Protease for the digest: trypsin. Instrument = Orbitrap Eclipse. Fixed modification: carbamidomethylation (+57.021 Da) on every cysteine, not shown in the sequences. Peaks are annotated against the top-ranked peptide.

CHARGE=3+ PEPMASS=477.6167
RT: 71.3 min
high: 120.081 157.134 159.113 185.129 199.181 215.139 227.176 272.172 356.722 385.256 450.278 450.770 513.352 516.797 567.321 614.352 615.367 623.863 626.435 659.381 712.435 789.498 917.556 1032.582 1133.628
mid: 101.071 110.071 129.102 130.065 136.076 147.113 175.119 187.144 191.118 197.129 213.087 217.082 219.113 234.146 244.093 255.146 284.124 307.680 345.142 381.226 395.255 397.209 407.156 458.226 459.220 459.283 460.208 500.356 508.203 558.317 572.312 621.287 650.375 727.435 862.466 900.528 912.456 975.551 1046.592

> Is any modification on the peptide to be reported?
No, none.

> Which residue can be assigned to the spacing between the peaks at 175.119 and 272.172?
The gap equals 97.053 and corresponds to proline (P), which has a residue mass of 97.053.

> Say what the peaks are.
m/z 175.119: y1 +R
m/z 272.172: y2 +P
m/z 385.256: y3 +I
m/z 513.352: y4 +K
m/z 626.435: y5 +L
m/z 789.498: y6 +Y
m/z 395.255: y6^2+
m/z 917.556: y7 +Q
m/z 459.283: y7^2+
m/z 1032.582: y8 +D
m/z 516.797: y8^2+
m/z 1133.628: y9 +T
m/z 567.321: y9^2+
m/z 623.863: y10^2+ +L
m/z 659.381: y11^2+ +A
m/z 185.129: b2 +IA
m/z 1046.592: b9
m/z 255.146: y2-NH3
m/z 900.528: y7-NH3
m/z 450.770: y7-NH3^2+
m/z 558.317: y9-H2O^2+
m/z 650.375: y11-H2O^2+
m/z 157.134: a2
m/z 187.144: int. LT-CO
m/z 197.129: int. LT-H2O
m/z 215.139: int. LT
m/z 217.082: int. TD
m/z 244.093: int. DQ
m/z 345.142: int. TDQ
m/z 407.156: int. DQY
m/z 458.226: int. LTDQ
m/z 508.203: int. TDQY
m/z 101.071: imm Q
m/z 136.076: imm Y

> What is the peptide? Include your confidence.
IALTDQYLKIPR (0.99)

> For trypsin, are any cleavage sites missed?
1, C-terminal to K9.

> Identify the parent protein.
Ribosomal protein RPL14 (RPL14, A0A125YYV8), residues 80 to 91.

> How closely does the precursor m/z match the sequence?
By calculation the m/z is 477.6170, which means an error of -0.7 ppm.